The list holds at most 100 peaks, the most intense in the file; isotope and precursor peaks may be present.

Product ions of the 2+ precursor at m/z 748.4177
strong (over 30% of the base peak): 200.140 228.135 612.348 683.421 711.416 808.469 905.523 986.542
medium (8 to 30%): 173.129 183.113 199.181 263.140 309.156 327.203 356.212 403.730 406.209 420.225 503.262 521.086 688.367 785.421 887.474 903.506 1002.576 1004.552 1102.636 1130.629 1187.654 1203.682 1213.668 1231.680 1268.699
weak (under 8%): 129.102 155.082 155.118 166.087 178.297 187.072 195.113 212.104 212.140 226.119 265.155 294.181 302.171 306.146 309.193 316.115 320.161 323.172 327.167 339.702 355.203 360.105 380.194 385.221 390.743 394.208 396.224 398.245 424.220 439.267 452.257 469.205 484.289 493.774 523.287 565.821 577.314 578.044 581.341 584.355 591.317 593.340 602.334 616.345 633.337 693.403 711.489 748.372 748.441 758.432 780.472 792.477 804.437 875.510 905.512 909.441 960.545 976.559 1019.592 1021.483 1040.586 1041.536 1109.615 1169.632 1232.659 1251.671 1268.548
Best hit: NIVERVPPPQTVF (99%)
Mods: none
Chemical formula: C69H110N18O19
Calculated monoisotopic mass: 1494.8195 Da
Intensity explained: 66%
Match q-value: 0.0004
Species: Caenorhabditis elegans
Measured neutral mass: 1494.821 Da
Peak annotations:
- 166.087: y1
- 195.113: int PP
- 200.140: a2
- 226.119: int PQ
- 228.135: b2
- 265.155: y2
- 294.181: int VPP
- 309.156: int PQT-H2O
- 309.193: b3-H2O
- 323.172: int PPQ
- 327.167: int PQT
- 327.203: b3
- 356.212: b6++
- 385.221: int VER
- 396.224: b7-NH3++
- 420.225: int PPPQ
- 424.220: int PPQT
- 484.289: int VERV
- 523.287: int PPQTV
- 565.821: b10++
- 584.355: a5
- 591.317: y5
- 612.348: b5
- 616.345: b11++
- 683.421: a6
- 688.367: y6
- 693.403: b6-H2O
- 711.416: b6
- 780.472: a7
- 785.421: y7
- 808.469: b7
- 905.523: b8
- 1002.576: b9
- 1040.586: y9
- 1102.636: a10
- 1130.629: b10
- 1169.632: y10
- 1203.682: a11
- 1213.668: b11-H2O
- 1231.680: b11
- 1251.671: y11-NH3
- 1268.699: y11

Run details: The sample was prepared from Caenorhabditis elegans. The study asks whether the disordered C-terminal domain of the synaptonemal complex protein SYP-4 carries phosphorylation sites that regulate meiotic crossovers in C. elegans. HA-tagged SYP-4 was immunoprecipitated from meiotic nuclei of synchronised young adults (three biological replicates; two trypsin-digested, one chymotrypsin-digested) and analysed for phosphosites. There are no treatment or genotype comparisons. Sample details: strain: syp-4::ha(ie29); gfp::cosa-1(meIs8); genotype: HA-tagged SYP-4, GFP-tagged COSA-1; material: meiotic nuclei from germline; time: young adult (48 hours after L1); medium: peptone-enriched nematode growth medium with E. coli OP50; treatment: bait: anti-HA antibody (SYP-4::HA); extract: anti-HA immunoprecipitation, in-gel digestion. Proteolysis was carried out with chymotrypsin.